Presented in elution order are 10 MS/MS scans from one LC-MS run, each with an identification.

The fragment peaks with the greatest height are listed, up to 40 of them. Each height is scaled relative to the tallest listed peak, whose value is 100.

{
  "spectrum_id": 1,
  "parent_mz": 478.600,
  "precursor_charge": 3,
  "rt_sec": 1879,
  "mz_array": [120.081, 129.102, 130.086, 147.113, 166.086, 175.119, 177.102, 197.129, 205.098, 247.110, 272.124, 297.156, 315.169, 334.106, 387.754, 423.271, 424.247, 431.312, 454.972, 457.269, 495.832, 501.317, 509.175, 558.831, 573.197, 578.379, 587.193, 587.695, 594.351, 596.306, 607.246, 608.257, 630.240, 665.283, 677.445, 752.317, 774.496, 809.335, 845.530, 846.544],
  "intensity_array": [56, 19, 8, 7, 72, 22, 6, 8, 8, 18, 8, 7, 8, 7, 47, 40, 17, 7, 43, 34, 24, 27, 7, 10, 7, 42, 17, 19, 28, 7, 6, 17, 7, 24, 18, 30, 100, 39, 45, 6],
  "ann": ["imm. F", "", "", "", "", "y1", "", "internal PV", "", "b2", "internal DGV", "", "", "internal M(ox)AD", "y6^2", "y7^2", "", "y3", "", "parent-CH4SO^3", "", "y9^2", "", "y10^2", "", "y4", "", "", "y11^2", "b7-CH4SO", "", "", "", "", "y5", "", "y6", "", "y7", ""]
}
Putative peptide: VM(ox)ADGVAPVFKKR (90%)
Organism: Homo sapiens
Observed mass: 1432.778 Da

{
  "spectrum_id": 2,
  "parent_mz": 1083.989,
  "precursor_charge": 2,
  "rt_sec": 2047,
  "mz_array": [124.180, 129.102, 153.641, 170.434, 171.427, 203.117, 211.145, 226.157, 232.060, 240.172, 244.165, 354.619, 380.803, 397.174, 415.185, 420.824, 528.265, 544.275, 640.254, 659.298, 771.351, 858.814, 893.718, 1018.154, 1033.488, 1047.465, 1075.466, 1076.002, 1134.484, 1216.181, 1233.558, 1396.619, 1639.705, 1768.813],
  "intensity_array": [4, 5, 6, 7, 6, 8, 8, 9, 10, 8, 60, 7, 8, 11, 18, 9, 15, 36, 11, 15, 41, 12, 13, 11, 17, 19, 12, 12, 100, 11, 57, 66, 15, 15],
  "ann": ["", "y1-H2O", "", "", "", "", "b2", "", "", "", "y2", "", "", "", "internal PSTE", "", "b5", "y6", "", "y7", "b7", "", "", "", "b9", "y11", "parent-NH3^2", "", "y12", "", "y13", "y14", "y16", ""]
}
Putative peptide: LPSTENEYVSTSEADGGGEPK (90%)
Organism: Homo sapiens
Observed mass: 2165.963 Da

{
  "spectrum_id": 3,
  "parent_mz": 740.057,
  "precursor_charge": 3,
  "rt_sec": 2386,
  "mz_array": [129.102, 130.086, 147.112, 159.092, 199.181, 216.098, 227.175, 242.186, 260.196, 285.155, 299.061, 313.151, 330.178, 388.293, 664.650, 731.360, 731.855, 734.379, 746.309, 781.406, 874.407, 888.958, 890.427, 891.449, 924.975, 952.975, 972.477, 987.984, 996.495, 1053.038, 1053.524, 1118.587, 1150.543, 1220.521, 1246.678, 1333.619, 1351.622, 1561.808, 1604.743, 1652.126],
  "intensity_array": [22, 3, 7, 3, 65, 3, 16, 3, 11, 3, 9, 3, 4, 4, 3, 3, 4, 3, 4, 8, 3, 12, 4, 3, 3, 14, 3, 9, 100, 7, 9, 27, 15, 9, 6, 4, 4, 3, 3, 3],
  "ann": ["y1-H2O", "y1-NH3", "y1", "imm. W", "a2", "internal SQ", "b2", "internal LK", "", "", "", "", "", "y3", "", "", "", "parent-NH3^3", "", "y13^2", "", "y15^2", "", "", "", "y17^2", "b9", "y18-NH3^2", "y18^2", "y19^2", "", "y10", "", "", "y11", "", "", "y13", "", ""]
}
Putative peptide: LISGASQWEKPEGFQGDLKK (90%)
Organism: Homo sapiens
Observed mass: 2217.149 Da

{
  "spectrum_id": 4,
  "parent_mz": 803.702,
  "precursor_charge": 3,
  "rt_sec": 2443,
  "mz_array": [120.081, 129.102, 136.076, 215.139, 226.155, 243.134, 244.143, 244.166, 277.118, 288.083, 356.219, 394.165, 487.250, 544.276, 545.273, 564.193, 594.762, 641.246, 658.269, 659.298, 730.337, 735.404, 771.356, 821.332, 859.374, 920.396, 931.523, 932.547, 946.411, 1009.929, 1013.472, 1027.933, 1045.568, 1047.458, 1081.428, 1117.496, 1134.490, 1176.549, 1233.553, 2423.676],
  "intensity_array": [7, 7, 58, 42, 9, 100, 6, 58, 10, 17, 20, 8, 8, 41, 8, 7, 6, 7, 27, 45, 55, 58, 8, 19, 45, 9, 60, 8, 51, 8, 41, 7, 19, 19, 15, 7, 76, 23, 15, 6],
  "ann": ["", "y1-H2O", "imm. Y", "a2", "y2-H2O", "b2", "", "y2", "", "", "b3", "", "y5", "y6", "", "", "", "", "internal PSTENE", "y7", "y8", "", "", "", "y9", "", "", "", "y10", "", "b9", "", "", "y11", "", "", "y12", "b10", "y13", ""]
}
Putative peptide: LELPSTENEYVSTSEADGGGEPK (99%)
Organism: Homo sapiens
Observed mass: 2408.084 Da

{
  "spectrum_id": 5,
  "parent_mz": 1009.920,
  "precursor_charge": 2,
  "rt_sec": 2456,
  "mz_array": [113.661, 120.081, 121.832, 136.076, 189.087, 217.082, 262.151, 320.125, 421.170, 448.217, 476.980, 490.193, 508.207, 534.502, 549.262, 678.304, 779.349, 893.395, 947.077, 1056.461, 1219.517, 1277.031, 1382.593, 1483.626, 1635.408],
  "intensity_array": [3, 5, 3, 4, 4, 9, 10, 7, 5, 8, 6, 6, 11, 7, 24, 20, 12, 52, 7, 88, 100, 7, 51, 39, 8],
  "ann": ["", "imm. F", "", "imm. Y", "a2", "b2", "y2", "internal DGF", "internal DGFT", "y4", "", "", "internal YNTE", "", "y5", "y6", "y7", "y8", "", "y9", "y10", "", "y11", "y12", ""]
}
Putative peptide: SEDGFTYYYNTETGESR (99%)
Organism: Homo sapiens
Observed mass: 2017.825 Da

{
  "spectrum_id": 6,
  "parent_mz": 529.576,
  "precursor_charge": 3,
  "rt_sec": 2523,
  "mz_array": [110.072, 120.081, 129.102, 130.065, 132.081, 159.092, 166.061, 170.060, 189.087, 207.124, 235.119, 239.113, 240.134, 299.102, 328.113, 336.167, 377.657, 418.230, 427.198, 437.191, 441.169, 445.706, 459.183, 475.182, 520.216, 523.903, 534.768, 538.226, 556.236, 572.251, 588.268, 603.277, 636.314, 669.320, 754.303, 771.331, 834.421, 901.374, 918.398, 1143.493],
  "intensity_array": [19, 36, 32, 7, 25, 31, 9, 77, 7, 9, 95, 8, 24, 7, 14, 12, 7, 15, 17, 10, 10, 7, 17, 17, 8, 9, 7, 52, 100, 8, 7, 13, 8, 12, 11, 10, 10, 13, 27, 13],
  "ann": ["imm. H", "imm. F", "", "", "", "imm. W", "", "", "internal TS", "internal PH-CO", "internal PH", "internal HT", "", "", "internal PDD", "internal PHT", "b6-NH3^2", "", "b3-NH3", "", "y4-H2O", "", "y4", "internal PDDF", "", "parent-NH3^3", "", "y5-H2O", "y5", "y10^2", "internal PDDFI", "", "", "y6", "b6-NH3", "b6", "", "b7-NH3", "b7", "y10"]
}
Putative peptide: WEKPDDFIPHTSD (90%)
Organism: Homo sapiens
Observed mass: 1585.706 Da

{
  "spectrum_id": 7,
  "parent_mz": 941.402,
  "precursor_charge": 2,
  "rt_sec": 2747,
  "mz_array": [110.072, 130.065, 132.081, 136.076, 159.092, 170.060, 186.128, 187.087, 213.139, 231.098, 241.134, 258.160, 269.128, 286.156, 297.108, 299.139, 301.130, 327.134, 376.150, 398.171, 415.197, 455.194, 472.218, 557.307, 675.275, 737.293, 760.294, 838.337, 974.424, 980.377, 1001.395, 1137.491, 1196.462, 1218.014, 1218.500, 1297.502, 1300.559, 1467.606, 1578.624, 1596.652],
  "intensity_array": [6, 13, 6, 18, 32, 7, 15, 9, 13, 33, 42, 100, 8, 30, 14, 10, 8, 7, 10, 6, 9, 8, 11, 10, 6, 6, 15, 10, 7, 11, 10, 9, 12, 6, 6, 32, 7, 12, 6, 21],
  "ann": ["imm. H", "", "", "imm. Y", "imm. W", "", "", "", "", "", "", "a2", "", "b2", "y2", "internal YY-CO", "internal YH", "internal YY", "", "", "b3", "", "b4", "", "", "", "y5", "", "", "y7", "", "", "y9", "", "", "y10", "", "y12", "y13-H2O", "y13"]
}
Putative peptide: WVEGITSEGYHYYYD (99%)
Organism: Homo sapiens
Observed mass: 1880.789 Da

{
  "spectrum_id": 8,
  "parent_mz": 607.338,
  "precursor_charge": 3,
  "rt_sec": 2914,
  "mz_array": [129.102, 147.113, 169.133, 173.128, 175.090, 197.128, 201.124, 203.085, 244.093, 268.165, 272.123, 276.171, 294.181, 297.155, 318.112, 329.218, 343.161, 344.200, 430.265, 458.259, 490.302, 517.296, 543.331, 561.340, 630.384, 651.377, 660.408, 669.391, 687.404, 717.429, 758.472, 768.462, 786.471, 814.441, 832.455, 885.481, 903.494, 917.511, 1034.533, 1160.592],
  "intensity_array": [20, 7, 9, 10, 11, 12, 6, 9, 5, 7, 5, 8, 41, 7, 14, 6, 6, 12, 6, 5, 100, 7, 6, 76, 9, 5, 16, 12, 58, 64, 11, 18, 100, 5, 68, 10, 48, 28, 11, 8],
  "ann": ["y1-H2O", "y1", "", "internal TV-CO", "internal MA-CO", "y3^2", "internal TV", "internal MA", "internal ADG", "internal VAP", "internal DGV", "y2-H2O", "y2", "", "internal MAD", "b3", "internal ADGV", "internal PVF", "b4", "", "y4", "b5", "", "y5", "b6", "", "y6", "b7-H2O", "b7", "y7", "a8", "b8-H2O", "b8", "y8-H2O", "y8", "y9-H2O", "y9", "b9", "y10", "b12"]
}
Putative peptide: KTVTSLGVMADGVAPVFK (99%)
Organism: Homo sapiens
Observed mass: 1818.992 Da

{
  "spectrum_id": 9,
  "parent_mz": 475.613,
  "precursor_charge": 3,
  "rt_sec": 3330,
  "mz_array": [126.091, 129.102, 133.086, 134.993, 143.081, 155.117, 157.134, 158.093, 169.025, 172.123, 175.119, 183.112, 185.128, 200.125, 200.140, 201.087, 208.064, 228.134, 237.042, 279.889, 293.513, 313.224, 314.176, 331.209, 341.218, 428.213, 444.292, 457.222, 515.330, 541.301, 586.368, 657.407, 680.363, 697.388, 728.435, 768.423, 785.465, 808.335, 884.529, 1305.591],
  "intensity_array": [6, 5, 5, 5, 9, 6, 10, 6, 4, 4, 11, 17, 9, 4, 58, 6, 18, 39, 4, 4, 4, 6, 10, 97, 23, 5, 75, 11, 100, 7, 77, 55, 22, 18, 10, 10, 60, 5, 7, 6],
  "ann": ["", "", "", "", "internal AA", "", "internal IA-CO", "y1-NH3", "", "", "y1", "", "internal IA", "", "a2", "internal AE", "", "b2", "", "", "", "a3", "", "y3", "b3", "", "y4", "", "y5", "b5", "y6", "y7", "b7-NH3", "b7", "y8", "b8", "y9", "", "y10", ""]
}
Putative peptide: NLIAEVGAAAALGVR (99%)
Organism: Homo sapiens
Observed mass: 1423.817 Da

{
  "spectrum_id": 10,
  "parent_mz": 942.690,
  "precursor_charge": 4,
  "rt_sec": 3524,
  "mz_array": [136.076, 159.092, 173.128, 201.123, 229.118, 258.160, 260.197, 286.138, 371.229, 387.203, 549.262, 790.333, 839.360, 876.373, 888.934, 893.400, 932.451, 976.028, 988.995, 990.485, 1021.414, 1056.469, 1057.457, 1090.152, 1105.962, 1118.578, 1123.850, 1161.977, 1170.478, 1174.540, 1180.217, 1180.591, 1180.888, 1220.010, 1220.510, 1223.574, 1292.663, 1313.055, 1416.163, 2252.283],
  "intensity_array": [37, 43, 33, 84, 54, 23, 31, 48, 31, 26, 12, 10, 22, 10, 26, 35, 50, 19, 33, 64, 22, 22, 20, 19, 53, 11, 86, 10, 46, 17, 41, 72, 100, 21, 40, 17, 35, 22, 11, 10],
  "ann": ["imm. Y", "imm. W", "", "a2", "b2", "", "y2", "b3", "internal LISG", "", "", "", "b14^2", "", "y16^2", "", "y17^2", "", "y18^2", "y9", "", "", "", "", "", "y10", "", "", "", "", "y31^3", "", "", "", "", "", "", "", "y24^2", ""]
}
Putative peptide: VEGITSEGYHYYYDLISGASQWEKPEGFQGDLK selected as M+1 (90%)
Organism: Homo sapiens
Observed mass: 3766.731 Da (M+1 peak)

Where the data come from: Sample: Homo sapiens. Fragmentation technique: HCD.